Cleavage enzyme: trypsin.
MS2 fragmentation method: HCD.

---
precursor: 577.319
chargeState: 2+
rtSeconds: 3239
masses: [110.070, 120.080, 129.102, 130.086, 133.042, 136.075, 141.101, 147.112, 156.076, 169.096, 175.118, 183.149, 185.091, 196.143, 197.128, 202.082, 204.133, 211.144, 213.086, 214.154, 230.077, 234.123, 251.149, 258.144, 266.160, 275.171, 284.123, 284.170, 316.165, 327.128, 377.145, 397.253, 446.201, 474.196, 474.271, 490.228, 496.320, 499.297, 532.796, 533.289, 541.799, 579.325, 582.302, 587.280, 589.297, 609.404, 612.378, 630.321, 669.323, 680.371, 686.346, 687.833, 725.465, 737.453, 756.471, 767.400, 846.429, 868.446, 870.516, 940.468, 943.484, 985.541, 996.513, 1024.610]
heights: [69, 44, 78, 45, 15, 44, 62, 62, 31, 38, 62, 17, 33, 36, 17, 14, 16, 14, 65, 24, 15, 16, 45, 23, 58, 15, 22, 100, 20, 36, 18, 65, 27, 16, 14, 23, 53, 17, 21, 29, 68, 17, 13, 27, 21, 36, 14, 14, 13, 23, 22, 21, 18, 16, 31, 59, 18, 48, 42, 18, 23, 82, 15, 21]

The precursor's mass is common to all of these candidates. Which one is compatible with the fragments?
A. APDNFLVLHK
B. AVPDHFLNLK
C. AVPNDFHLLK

Answer: A

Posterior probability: 0.99
What each peak is:
| m/z | ion |
|---|---|
| 284.17 | y(2) |
| 985.54 | y(8) |
| 129.10 | y(1)-H2O |
| 110.07 | immonium H |
| 541.80 | y(9)^2 |
| 397.25 | y(3) |
| 213.09 | int(PD) |
| 147.11 | y(1) |
| 141.10 | a(2) |
| 266.16 | y(2)-H2O |
| 496.32 | y(4) |
| 130.09 | y(1)-NH3 |
| 251.15 | int(LH) |
| 120.08 | immonium F |
| 870.52 | y(7) |
| 169.10 | b(2) |
| 327.13 | int(PDN) |
| 609.40 | y(5) |
| 185.09 | int(PD-CO) |
| 756.47 | y(6) |
| 533.29 | y(9)-NH3^2 |
| 587.28 | int(PDNFL) |
| 490.23 | int(DNFL) |
| 686.35 | int(PDNFLV) |
| 284.12 | b(3) |
| 532.80 | y(9)-H2O^2 |
| 377.15 | int(DNF) |
| 474.20 | int(PDNF) |
| 230.08 | int(DN) |
| 474.27 | int(NFLV) |
| 202.08 | int(DN-CO) |